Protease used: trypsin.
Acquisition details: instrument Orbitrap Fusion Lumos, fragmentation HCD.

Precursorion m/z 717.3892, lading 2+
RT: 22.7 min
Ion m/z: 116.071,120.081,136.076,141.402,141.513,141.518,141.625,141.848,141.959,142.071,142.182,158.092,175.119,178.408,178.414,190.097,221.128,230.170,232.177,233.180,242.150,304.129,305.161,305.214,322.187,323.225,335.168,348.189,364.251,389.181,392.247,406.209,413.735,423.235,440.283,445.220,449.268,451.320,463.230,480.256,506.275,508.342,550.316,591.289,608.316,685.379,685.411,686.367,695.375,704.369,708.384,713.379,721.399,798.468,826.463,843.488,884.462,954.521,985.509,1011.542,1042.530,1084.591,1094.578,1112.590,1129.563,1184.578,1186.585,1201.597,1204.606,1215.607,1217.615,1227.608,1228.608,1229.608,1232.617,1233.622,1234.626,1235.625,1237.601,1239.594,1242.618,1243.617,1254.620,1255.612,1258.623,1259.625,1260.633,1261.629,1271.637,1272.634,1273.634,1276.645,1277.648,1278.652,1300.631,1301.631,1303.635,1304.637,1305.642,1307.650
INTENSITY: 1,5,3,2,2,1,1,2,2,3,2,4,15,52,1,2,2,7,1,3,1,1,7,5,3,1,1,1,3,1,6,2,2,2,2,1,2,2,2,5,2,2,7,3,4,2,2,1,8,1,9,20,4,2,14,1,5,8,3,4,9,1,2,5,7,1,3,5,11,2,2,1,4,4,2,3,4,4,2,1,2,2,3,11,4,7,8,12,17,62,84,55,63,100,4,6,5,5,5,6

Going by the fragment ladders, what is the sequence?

A precursor at m/z 717.3892 with charge 2+ means a neutral mass of 1432.764 Da.

Starting from water plus a proton (19.018), the y series reads from the C-terminus:
y1 175.119: +156.101 = R
y2 322.187: +147.068 = F
y3 423.235: +101.048 = T
y4 480.256: +57.021 = G
y5 608.316: +128.060 = Q
y6 721.399: +113.083 = L/I
y7 884.462: +163.063 = Y
y8 985.509: +101.047 = T
y9 1042.530: +57.021 = G
Delta mass, final y ion to intact peptide (MH+): 391.24 = S with the terminal +304.21

b ions, from the N-terminus, starting at a proton (1.007):
b1 392.247: +391.240 = S with the terminal +304.21
b2 449.268: +57.021 = G
b3 550.316: +101.048 = T
b4 713.379: +163.063 = Y
b5 826.463: +113.084 = L/I
b6 954.521: +128.058 = Q
b7 1011.542: +57.021 = G
b8 1112.590: +101.048 = T
What is left from the last b ion to MH+ less water: 303.17 = perhaps F + R (order unknown)

The match is the peptide [+304.2071]-SGTYLQGTFR. Its calculated mass is 1432.764 Da. The steps do not tell L from I, so the letters chosen there are not shown by the ladders.

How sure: 0.99
Explained peaks: 120.081 [imm F]; 136.076 [imm Y]; 158.092 [y(1)-NH3]; 175.119 [y(1)]; 305.161 [y(2)-NH3]; 305.214 [whole tag]; 322.187 [y(2)]; 364.251 [a(1)]; 392.247 [b(1)]; 406.209 [y(3)-NH3]; 423.235 [y(3)]; 449.268 [b(2)]; 463.230 [y(4)-NH3]; 480.256 [y(4)]; 550.316 [b(3)]; 591.289 [y(5)-NH3]; 608.316 [y(5)]; 685.379 [a(4)]; 695.375 [b(4)-H2O]; 704.369 [y(6)-NH3]; 708.384 [precursor-H2O 2+]; 713.379 [b(4)]; 721.399 [y(6)]; 798.468 [a(5)]; 826.463 [b(5)]; 884.462 [y(7)]; 954.521 [b(6)]; 985.509 [y(8)]; 1011.542 [b(7)]; 1042.530 [y(9)]; 1084.591 [a(8)]; 1094.578 [b(8)-H2O]; 1112.590 [b(8)]